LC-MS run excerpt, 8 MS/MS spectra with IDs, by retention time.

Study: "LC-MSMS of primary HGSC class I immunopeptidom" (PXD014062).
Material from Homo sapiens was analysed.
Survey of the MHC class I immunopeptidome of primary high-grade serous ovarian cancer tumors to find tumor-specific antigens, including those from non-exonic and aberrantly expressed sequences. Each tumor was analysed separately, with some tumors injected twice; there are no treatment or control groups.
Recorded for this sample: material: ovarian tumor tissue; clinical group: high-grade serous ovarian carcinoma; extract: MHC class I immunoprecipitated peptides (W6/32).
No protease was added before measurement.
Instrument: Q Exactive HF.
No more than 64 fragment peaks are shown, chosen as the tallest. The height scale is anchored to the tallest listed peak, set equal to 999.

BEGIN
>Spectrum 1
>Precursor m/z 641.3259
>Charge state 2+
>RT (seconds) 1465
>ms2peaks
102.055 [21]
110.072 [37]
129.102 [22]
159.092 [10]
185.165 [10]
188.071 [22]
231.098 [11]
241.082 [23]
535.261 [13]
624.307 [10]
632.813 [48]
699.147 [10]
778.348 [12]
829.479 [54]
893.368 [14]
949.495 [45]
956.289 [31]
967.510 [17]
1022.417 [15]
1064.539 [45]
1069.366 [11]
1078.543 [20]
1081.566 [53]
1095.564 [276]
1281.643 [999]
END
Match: AEHDRIARQW
Assignment confidence: 0.90
Fragment matches:
- Imm-E, 102.06
- Imm-H, 110.07
- Imm-W, 159.09
- precursor-NH3++, 632.81
- y6, 829.48
- b8, 949.50
- y8-NH3, 1064.54
- y8, 1081.57
- precursor, 1281.64

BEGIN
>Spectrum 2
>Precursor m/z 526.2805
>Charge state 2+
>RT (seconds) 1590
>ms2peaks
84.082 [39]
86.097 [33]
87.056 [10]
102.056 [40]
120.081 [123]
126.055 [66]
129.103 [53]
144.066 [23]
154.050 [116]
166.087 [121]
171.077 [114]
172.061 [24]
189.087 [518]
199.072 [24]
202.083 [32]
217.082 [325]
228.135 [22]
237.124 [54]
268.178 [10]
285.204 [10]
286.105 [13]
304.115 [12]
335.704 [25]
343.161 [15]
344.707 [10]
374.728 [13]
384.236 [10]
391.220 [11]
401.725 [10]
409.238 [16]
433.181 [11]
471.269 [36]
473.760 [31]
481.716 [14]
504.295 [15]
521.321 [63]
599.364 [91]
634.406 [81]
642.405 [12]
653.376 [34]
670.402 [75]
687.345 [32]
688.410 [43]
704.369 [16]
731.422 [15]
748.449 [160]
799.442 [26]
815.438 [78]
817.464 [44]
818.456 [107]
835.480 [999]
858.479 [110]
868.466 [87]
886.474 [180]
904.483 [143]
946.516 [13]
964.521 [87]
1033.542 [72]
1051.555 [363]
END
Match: SESNLRKAF
Assignment confidence: 0.99
Fragment matches:
- Imm-K-NH3, 84.08
- Imm-L/I, 86.10
- Imm-N, 87.06
- Imm-E, 102.06
- Imm-F, 120.08
- y1, 166.09
- a2, 189.09
- b2-H2O, 199.07
- internal SN, 202.08
- b2, 217.08
- internal NL, 228.14
- y2, 237.12
- internal RK, 285.20
- b3-H2O, 286.11
- b3, 304.12
- y6++, 374.73
- internal NLR, 384.24
- y7-H2O++, 409.24
- internal SNLR, 471.27
- y8-H2O++, 473.76
- y4-NH3, 504.30
- y4, 521.32
- y5, 634.41
- b6, 687.35
- y6-NH3, 731.42
- y6, 748.45
- b7, 815.44
- y7-H2O, 817.46
- y7-NH3, 818.46
- y7, 835.48
- a8, 858.48
- b8-H2O, 868.47
- b8, 886.47
- y8-H2O, 946.52
- y8, 964.52
- precursor, 1051.56

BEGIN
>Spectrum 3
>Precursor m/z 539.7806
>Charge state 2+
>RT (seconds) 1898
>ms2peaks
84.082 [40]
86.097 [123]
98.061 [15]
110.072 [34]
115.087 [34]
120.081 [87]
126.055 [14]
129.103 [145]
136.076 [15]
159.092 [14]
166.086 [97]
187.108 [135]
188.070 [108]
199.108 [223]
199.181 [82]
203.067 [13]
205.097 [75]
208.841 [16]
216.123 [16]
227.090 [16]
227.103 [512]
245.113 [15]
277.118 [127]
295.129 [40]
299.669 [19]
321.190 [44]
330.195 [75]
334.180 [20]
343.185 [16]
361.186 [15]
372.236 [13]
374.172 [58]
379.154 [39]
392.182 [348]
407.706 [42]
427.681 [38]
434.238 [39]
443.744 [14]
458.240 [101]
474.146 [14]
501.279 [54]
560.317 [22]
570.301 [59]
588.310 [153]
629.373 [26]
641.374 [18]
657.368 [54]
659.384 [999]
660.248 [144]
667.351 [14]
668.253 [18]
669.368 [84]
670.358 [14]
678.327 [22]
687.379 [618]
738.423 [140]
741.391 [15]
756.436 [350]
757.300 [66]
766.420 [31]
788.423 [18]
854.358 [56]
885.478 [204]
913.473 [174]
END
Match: RSKESVPEF
Assignment confidence: 0.99
Fragment matches:
- Imm-K-NH3, 84.08
- Imm-F, 120.08
- y1, 166.09
- y2-H2O, 277.12
- y2, 295.13
- b3, 372.24
- y3-H2O, 374.17
- y3, 392.18
- b4, 501.28
- a5, 560.32
- b5-H2O, 570.30
- b5, 588.31
- a6, 659.38
- b6-H2O, 669.37
- b6-NH3, 670.36
- b6, 687.38
- b7-H2O, 766.42
- a8, 885.48
- b8, 913.47

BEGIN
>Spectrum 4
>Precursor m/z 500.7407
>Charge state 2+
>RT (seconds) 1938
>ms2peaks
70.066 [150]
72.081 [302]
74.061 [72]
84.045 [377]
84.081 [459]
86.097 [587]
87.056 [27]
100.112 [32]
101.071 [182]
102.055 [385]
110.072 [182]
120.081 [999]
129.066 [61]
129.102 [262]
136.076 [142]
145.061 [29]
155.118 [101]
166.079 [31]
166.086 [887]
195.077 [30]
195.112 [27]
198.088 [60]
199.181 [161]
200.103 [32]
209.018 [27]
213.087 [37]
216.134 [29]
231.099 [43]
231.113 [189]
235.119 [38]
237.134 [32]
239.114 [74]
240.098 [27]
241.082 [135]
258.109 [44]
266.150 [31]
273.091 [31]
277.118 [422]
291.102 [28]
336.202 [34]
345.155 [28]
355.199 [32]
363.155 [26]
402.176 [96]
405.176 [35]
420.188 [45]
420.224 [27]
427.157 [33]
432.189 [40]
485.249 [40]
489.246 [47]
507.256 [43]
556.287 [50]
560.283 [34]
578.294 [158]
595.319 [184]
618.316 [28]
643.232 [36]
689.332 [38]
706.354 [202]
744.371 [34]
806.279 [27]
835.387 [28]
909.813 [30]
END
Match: KSFGSAQEF
Assignment confidence: 0.99
Fragment matches:
- Imm-E-H2O, 84.05
- Imm-K-NH3, 84.08
- Imm-Q, 101.07
- Imm-E, 102.06
- Imm-F, 120.08
- y1, 166.09
- b2, 216.13
- y2-H2O, 277.12
- y3-H2O, 405.18
- b4, 420.22
- b5-H2O, 489.25
- b5, 507.26
- b6-H2O, 560.28
- b6, 578.29
- b7-NH3, 689.33
- b7, 706.35
- b8, 835.39

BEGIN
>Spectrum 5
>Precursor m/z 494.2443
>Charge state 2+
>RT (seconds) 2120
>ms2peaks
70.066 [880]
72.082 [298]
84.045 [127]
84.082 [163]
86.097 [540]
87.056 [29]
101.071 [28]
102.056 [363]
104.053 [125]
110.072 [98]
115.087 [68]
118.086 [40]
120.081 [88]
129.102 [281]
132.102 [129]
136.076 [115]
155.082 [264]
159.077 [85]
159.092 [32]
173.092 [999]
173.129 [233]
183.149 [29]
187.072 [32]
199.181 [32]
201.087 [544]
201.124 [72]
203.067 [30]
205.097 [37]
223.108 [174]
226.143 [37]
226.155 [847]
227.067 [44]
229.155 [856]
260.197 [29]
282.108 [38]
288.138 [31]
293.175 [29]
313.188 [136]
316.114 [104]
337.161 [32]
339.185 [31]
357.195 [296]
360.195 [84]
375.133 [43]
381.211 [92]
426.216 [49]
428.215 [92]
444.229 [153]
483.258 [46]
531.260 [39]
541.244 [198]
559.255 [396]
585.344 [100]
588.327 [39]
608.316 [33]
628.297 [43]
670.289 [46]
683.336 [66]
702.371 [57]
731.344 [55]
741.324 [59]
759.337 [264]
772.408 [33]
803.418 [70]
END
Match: AEDSPKMPL
Assignment confidence: 0.99
Fragment matches:
- Imm-P, 70.07
- Imm-E-H2O, 84.05
- Imm-K-NH3, 84.08
- Imm-L/I, 86.10
- Imm-E, 102.06
- Imm-M, 104.05
- y1, 132.10
- a2, 173.09
- b2, 201.09
- internal DS, 203.07
- internal PK, 226.16
- y2, 229.16
- y5++, 293.18
- internal SPK, 313.19
- b3, 316.11
- internal PKM, 357.20
- y3, 360.20
- internal DSPK, 428.22
- internal SPKM, 444.23
- y5, 585.34
- b6, 628.30
- a7, 731.34
- b7-H2O, 741.32
- b7, 759.34

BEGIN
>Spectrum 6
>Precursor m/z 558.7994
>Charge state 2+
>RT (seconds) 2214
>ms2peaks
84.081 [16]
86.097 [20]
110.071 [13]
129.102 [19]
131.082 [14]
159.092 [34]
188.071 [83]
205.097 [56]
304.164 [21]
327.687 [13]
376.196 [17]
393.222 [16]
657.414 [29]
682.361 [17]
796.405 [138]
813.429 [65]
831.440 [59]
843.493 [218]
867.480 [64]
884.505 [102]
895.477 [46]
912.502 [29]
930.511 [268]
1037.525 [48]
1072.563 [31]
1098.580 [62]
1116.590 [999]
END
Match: GTDRRLNVW
Assignment confidence: 0.90
Fragment matches:
- Imm-L/I, 86.10
- a2, 131.08
- Imm-W, 159.09
- y1, 205.10
- y2, 304.16
- b6-NH3, 682.36
- b7-NH3, 796.41
- b7, 813.43
- y6, 843.49
- a8, 884.51
- b8-NH3, 895.48
- b8, 912.50
- precursor, 1116.59

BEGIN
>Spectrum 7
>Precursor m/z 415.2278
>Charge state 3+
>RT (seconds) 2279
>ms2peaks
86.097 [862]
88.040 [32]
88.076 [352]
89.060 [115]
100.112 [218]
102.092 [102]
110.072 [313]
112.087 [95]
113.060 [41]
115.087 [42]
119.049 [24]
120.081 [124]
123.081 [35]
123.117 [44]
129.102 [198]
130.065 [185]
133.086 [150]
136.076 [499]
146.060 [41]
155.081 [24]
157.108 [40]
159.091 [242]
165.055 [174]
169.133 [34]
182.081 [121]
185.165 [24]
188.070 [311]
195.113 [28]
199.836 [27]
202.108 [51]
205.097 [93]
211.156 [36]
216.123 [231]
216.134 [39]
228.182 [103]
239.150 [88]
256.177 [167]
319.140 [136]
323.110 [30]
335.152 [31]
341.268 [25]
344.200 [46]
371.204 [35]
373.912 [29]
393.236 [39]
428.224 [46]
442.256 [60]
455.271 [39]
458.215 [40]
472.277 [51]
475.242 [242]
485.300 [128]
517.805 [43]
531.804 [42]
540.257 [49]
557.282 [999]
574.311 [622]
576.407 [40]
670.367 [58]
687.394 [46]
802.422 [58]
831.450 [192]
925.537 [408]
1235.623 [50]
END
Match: RVWDIVRHY
Assignment confidence: 0.99
Fragment matches:
- Imm-L/I, 86.10
- Imm-D, 88.04
- Imm-H, 110.07
- Imm-R-NH3, 112.09
- b2-NH3++, 120.08
- Imm-Y, 136.08
- Imm-W, 159.09
- y1, 182.08
- a2, 228.18
- b2-NH3, 239.15
- b2, 256.18
- y2, 319.14
- y5++, 344.20
- internal VRH, 393.24
- b3, 442.26
- y3-NH3, 458.22
- y3, 475.24
- b8++, 531.80
- b4-NH3, 540.26
- b4, 557.28
- y4, 574.31
- b5, 670.37
- y5, 687.39
- y6, 802.42
- b7, 925.54

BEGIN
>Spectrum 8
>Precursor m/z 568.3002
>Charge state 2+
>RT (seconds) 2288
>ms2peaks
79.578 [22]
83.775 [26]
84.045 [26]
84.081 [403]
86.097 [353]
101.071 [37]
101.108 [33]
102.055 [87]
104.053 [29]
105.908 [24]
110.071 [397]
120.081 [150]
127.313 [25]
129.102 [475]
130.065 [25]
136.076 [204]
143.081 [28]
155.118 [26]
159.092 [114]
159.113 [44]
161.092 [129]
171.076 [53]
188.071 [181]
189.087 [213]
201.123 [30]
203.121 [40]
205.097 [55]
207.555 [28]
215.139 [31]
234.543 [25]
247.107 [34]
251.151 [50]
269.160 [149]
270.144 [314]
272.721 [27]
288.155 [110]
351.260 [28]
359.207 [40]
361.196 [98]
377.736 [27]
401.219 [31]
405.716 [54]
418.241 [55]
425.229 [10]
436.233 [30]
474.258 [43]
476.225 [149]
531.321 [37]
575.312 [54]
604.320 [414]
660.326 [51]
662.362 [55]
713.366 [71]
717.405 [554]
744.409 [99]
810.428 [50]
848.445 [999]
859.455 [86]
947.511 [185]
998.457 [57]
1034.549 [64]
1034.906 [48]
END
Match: TSVMLKDRW
Assignment confidence: 0.99
Fragment matches:
- Imm-K-NH3, 84.08
- Imm-L/I, 86.10
- Imm-K, 101.11
- Imm-M, 104.05
- Imm-W, 159.09
- a2, 161.09
- b2-H2O, 171.08
- b2, 189.09
- y1, 205.10
- b3-H2O, 270.14
- b3, 288.16
- y5++, 359.21
- y2, 361.20
- y7++, 474.26
- y3, 476.23
- y4, 604.32
- y5, 717.41
- y6, 848.45
- y7, 947.51
- y8, 1034.55